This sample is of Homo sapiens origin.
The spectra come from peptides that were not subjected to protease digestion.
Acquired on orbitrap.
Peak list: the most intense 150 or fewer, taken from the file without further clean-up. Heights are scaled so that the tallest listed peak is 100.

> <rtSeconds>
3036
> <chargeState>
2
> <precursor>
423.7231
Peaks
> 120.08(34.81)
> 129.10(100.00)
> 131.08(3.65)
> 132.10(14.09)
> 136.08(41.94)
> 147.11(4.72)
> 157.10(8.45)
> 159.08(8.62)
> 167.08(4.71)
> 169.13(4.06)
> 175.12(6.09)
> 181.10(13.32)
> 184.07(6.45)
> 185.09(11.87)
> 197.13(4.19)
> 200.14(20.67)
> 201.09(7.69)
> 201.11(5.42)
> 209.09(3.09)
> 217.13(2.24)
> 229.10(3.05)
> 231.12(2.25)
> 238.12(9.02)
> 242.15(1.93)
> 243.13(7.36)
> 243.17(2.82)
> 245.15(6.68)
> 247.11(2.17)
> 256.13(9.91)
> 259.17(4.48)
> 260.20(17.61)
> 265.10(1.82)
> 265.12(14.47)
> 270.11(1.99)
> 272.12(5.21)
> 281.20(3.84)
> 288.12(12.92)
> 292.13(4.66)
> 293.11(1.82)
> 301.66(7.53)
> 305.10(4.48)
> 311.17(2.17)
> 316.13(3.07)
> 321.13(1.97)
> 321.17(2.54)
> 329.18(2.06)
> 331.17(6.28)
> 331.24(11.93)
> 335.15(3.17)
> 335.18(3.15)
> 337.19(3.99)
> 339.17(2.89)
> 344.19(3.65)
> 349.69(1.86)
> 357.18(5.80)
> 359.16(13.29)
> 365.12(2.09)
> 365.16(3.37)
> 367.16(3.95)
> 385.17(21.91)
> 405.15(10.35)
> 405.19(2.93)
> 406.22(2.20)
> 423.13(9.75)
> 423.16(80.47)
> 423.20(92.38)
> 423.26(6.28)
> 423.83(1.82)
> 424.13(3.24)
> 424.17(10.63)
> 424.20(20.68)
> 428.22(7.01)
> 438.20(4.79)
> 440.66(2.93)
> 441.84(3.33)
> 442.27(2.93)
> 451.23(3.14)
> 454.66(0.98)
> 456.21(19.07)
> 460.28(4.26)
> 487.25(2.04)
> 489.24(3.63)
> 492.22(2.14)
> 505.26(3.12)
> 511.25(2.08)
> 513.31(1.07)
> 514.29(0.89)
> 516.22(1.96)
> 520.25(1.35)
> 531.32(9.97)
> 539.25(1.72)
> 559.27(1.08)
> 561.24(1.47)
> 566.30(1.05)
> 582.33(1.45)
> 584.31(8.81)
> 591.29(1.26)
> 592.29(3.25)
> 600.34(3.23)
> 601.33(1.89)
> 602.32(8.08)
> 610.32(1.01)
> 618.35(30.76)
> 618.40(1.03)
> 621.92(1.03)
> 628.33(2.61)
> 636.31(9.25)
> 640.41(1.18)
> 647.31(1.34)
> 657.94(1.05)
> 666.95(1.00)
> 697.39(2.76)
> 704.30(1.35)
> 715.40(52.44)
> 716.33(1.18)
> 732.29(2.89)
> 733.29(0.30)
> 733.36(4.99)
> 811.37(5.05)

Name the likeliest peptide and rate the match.
MPSAEAKL (99%)

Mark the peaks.
715.40  y7+
618.35  y6+
385.17  int. PSAE
456.21  int. PSAEA
260.20  y2+
132.10  y1+
359.16  int. SAEA
288.12  int. SAE
331.24  y3+
531.32  y5+
256.13  int. PSA
238.12  int. PSA-H2O
584.31  int. PSAEAK
201.11  a2+
272.12  int. AEA
460.28  y4+
600.34  y6-H2O+
316.13  b3+
229.10  b2+
442.27  y4-H2O+
243.17  y2-NH3+
697.39  y7-H2O+
311.17  int. EAK-H2O
329.18  int. EAK
270.11  int. SAE-H2O
516.22  b5+
601.33  y6-NH3+
349.69  y7-NH3++
513.31  y5-H2O+
514.29  y5-NH3+

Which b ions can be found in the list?
b2, b3 and b5.

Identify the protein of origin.
Dynactin subunit 4 (DCTN4, Q9UJW0), residues 58 to 65.

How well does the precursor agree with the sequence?
That is an error of -0.1 ppm, since the calculated m/z is 423.7231.

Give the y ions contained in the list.
y1, y2, y3, y4, y5, y6 and y7.